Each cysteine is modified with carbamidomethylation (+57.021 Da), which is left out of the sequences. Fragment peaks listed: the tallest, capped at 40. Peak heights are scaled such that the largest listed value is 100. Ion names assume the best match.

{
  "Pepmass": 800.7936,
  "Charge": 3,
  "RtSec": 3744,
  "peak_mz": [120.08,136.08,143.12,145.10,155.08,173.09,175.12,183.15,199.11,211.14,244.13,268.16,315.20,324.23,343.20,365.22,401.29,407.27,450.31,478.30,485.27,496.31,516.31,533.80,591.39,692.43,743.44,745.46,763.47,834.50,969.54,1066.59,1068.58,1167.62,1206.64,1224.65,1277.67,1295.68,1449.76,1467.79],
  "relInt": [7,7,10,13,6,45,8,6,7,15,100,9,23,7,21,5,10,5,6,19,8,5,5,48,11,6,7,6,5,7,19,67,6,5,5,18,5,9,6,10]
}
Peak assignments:
m/z 175.12: y1
m/z 401.29: y3
m/z 516.31: y4
m/z 743.44: y6
m/z 969.54: y8
m/z 485.27: y8 2+
m/z 1066.59: y9
m/z 533.80: y9 2+
m/z 1167.62: y10
m/z 1224.65: y11
m/z 1295.68: y12
m/z 1467.79: y14
m/z 173.09: b2
m/z 244.13: b3
m/z 343.20: b4
m/z 1206.64: y11-H2O
m/z 1277.67: y12-H2O
m/z 1449.76: y14-H2O
m/z 155.08: b2-H2O
m/z 145.10: a2
m/z 315.20: a4
m/z 183.15: int LP-CO
m/z 199.11: int TP
m/z 211.14: int LP
m/z 268.16: int AVP
m/z 324.23: int LPL
m/z 365.22: int PGLP
m/z 478.30: int PGLPL
m/z 496.31: int PLITA
m/z 591.39: int PGLPLI
Candidate peptides:
1. TAAVPGLPLITAAGTPPEQVDILR (confident, 99%)
PTMs: none
Calculated monoisotopic mass: 2399.3424 Da
Precursor mass error: +6.9 ppm
Explained intensity: 89%
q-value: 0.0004
Stretches of unproven order: T1-A2, P5-I10, T11-A12, P17-E18, Q19-V20

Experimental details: The proteins underwent trypsin digestion. Which instrument and fragmentation? Q Exactive and HCD.